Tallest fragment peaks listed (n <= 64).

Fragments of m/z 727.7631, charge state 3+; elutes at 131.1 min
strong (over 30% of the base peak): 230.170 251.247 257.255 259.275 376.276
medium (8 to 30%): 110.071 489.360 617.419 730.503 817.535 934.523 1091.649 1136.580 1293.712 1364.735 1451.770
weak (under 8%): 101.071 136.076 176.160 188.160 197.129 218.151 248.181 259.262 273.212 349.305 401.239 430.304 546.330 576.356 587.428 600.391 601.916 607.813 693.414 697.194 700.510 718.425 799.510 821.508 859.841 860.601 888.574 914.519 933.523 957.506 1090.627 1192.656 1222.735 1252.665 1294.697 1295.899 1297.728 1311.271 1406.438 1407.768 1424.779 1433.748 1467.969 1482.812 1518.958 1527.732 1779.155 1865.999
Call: (tmt)-K(tmt)IFEDSDASLQIK(tmt) (99%)
Mods: a TMT 6/10/11-plex tag on the N-terminus, a TMT 6/10/11-plex tag on K1 and a TMT 6/10/11-plex tag on K13
Chemical formula: C90[13C]12H168N19[15N]3O29
Mass error: +0.6 ppm
Matched intensity: 36%
Backbone bonds with an ion: 9 of 12
Order not fixed by the main ion series: F3-D5, S6-D7
Ions assigned: 101.07 imm. Q, 230.17 cleaved tag, 376.28 y1, 489.36 y2, 546.33 b5^2, 587.43 b1, 600.39 y3-NH3, 617.42 y3, 700.51 b2, 730.50 y4, 817.54 y5, 888.57 y6, 1090.63 y8, 1091.65 b5, 1293.71 b7, 1364.74 b8, 1451.77 b9

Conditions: The biological material was derived from Mytilus galloprovincialis. Sample conditions: run type: fraction series; material: gills; mixed conditions: control, solvent control (acetone) and TDCPP 10 µg/L at 7 and 28 days; extract: high pH reversed-phase peptide fraction; fraction: fraction 5. Proteins were subjected to digestion with trypsin. What were the spectra measured on? LTQ Orbitrap Elite.